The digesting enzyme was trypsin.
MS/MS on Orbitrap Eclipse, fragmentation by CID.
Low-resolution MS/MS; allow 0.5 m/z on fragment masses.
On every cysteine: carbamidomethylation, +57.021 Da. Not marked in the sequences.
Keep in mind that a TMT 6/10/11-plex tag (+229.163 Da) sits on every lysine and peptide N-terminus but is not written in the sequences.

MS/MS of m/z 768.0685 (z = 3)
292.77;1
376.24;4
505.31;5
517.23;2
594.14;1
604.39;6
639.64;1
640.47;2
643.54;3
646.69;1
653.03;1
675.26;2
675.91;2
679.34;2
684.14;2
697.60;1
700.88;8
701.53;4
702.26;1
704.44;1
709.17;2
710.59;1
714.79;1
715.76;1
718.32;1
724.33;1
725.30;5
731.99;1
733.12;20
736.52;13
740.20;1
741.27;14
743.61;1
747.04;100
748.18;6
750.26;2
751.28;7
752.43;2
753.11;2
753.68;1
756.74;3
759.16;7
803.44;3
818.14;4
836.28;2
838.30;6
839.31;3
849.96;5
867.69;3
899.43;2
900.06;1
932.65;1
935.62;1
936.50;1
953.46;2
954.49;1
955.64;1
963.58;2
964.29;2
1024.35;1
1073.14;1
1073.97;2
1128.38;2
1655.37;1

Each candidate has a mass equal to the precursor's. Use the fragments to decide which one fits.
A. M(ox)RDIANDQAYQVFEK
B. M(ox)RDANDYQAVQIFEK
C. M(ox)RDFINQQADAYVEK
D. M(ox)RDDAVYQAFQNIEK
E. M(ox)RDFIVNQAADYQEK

Best fit: C

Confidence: confident
Matched peaks: 376.24 y1, 604.39 y3, 733.12 b10^2, 849.96 b12^2, 899.43 b13^2, 953.46 y6, 954.49 y6+i